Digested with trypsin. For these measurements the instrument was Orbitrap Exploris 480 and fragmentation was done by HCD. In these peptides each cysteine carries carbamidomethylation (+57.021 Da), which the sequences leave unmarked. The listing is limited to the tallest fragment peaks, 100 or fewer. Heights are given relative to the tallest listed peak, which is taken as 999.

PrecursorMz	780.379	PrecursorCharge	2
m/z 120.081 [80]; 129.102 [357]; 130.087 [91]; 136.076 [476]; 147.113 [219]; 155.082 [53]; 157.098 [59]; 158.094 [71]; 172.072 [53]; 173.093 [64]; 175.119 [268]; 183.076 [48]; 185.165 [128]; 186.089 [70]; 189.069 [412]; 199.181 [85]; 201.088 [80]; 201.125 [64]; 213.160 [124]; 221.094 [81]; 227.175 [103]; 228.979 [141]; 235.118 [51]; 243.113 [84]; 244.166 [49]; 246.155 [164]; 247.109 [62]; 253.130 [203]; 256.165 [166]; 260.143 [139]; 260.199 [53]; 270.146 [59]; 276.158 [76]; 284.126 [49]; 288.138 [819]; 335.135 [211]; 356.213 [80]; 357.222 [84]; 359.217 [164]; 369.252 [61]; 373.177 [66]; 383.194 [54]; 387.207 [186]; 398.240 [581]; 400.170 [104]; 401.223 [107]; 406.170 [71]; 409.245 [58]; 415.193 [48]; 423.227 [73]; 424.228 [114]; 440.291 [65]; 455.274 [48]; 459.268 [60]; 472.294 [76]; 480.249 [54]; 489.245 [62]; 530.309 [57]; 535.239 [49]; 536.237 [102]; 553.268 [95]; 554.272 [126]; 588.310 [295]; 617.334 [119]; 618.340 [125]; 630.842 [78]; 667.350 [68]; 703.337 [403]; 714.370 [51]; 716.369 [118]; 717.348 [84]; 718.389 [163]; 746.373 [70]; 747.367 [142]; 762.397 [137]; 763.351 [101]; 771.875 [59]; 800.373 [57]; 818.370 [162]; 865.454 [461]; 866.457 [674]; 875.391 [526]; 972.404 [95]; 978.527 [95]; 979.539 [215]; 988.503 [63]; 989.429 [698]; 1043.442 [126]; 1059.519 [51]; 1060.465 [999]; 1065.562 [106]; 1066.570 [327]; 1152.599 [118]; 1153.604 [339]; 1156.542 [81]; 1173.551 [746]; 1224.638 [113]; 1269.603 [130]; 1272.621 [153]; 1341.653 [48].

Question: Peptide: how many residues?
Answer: It contains 15 residues.

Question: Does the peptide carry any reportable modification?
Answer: Yes, deamidation on N9.

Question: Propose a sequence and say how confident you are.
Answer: MGVVLANGN(deam)DVNEAR
Certainty: high

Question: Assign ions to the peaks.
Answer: y1-NH3 at 158.094, y1 at 175.119, b2 at 189.069, y2 at 246.155, int. GVV at 256.165, a3 at 260.143, b3 at 288.138, int. GVVL at 369.252, b4 at 387.207, int. VLAN at 398.240, y4 at 489.245, y5 at 588.310, y6 at 703.337, y7 at 818.370, y8 at 875.391, y9-NH3 at 972.404, y9 at 989.429, y10-NH3 at 1043.442, y10 at 1060.465, y11 at 1173.551, y12 at 1272.621

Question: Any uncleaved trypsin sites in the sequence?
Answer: No, none.

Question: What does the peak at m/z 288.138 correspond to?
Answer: Peak at m/z 288.138, assigned b3: the first 3 residues (MGV), charge 1+.